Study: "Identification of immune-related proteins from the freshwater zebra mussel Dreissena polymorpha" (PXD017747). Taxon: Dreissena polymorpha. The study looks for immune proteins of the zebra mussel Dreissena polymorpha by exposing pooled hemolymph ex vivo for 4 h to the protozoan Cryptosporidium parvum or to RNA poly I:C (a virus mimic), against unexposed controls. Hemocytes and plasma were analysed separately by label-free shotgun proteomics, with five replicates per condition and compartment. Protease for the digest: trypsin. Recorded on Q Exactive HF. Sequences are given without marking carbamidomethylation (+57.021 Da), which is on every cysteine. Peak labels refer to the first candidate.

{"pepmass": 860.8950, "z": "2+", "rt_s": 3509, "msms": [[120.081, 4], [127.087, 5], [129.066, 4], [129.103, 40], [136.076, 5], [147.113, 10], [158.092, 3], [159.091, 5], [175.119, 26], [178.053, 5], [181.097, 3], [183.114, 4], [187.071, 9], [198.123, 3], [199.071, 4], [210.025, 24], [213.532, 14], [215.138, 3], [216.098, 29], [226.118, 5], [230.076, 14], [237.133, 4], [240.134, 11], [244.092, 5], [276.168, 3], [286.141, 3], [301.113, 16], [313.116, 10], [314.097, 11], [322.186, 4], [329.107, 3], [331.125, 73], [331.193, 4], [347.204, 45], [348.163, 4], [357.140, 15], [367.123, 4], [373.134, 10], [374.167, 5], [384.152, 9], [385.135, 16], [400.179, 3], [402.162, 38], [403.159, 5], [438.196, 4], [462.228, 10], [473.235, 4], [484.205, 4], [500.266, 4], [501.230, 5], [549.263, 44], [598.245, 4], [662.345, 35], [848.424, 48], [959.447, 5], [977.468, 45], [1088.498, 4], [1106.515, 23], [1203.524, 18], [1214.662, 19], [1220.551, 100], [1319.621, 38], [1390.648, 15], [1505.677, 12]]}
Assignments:
y_1 175.119
y_2 276.168
y_3 347.204
y_4 462.228
y_5 549.263
y_6 662.345
y_7 848.424
y_8 977.468
y_9 1106.515
y_10 1220.551
y_11 1319.621
y_12 1390.648
y_13 1505.677
b_2 216.098
b_3 331.125
b_4 402.162
b_5 501.230
y_1-17 158.092
y_9-18 1088.498
y_10-17 1203.524
b_2-17 199.071
b_3-18 313.116
b_3-17 314.097
b_4-18 384.152
b_4-17 385.135
b_5-17 484.205
b_6-17 598.245
a_4 374.167
a_5 473.235
int(DA) 187.071
int(ND) 230.076
int(NE) 244.092
int(DAV) 286.141
int(NDA) 301.113
int(NEE) 373.134
Imm-W 159.091
Top hit: TNDAVNEEWISDATR
ID confidence: almost certain, 99%
Modified residues: none
Mass error: +3.2 ppm
Intensity explained: 77%
Backbone bonds with an ion: 13 of 14
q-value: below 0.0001
Residues whose order the peaks leave open: T1-N2